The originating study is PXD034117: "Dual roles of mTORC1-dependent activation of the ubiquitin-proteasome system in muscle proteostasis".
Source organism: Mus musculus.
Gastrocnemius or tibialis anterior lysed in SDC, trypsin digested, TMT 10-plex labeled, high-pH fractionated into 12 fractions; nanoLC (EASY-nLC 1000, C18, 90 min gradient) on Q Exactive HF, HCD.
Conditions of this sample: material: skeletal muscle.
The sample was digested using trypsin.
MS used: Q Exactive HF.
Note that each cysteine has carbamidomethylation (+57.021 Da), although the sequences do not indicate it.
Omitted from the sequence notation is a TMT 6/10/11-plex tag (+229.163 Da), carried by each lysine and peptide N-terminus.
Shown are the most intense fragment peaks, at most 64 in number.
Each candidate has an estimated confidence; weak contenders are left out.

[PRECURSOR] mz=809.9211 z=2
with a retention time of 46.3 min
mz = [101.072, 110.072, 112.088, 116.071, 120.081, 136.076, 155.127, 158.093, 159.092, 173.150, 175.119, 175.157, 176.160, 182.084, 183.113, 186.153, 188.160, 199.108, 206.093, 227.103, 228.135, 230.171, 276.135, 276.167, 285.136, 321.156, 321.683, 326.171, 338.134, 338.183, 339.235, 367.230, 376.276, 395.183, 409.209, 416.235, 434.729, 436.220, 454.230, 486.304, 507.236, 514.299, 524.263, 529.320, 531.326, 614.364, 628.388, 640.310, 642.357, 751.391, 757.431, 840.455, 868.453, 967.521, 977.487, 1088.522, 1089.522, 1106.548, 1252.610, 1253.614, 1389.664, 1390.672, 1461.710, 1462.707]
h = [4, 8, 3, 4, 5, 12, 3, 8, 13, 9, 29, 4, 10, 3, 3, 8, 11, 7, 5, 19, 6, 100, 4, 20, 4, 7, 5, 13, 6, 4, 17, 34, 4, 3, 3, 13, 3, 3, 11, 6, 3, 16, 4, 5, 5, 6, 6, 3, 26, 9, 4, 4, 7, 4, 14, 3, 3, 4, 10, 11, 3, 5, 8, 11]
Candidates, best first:
  HFQPEVQWYR | confident
Elemental formula: C74[13C]4H108N19[15N]O18 | Monoisotopic mass: 1617.8255 Da | Matched intensity: 72% | Protein: Myomesin-1 (Myom1, Q62234) | Position in protein: 416-425 | Taxon: Mus musculus | Residues whose order the peaks leave open: P4-E5
Labelled peaks: 101.072 is immonium Q, 110.072 is immonium H, 112.088 is immonium R-NH3, 120.081 is immonium F, 136.076 is immonium Y, 158.093 is y1-NH3, 159.092 is immonium W, 175.119 is y1, 199.108 is internal PE-CO, 227.103 is internal PE, 228.135 is internal VQ, 230.171 is whole tag, 276.135 is internal FQ, 321.156 is y2-NH3, 326.171 is internal PEV, 338.183 is y2, 339.235 is a1, 367.230 is b1, 434.729 is b5 2+, 454.230 is internal QPEV, 486.304 is a2, 507.236 is y3-NH3, 514.299 is b2, 524.263 is y3, 614.364 is a3, 640.310 is internal PEVQW, 642.357 is b3, 751.391 is y5, 840.455 is a5, 868.453 is b5, 967.521 is b6, 977.487 is y7, 1088.522 is y8-NH3, 1089.522 is y8-NH3 iso1, 1252.610 is y9, 1253.614 is y9 iso1